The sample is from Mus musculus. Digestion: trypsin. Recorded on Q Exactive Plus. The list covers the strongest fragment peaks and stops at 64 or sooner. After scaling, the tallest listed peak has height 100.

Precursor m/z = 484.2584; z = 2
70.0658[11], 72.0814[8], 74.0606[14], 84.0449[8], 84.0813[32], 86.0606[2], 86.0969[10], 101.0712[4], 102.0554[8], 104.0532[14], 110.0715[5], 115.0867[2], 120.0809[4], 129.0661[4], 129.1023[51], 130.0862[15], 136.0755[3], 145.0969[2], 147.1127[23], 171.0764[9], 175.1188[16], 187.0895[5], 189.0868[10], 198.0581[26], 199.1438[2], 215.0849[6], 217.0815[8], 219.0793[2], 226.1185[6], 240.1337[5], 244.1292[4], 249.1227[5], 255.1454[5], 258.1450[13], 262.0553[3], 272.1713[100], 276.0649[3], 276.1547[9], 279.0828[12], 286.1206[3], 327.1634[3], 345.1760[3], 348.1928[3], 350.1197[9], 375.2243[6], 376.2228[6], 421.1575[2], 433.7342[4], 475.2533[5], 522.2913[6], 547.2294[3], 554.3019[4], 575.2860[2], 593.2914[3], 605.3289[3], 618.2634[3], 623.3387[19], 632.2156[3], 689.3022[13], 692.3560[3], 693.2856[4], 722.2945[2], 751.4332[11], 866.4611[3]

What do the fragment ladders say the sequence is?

Converting the precursor at m/z 484.2584 (2+) to neutral mass gives 966.502 Da.

y series, C-terminal end first, starting from the mass of water plus a proton (19.018):
y1 147.1127: +128.0949 = K
y2 276.1547: +129.0420 = E
y3 375.2243: +99.0696 = V
y4 522.2913: +147.0670 = F
y5 623.3387: +101.0474 = T
y6 751.4332: +128.0945 = K
y7 866.4611: +115.0279 = D
Difference between MH+ and the last y ion: 101.05 = T

b series, read from the N-terminus, beginning at a proton (1.007):
b2 217.0815: +216.0742 = a gap that fits D + T, or E + S (order open)
b3 345.1760: +128.0945 = K
b5 593.2914: +248.1154 = a gap that fits F + T (order open)
b6 692.3560: +99.0646 = V
MH+ - H2O - last b ion: 257.14 = a gap that fits E + K, or R + T (order open)

The spectrum matches TDKTFVEK, whose calculated mass is 966.502 Da.

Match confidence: 0.99
Fragment ions:
y1	147.1127
y2	276.1547
y3	375.2243
y4	522.2913
y5	623.3387
y6	751.4332
y6(2+)	376.2228
y7	866.4611
y7(2+)	433.7342
b2	217.0815
b3	345.1760
b5	593.2914
b6	692.3560
y1-18	129.1023
y1-17	130.0862
y2-18	258.1450
y5-18	605.3289
b3-18	327.1634
b5-18	575.2860
a1	74.0606
a2	189.0868
precursor-18(2+)	475.2533
internal TFV	348.1928
imm V	72.0814
imm E-18	84.0449
imm K-17	84.0813
imm E	102.0554
imm F	120.0809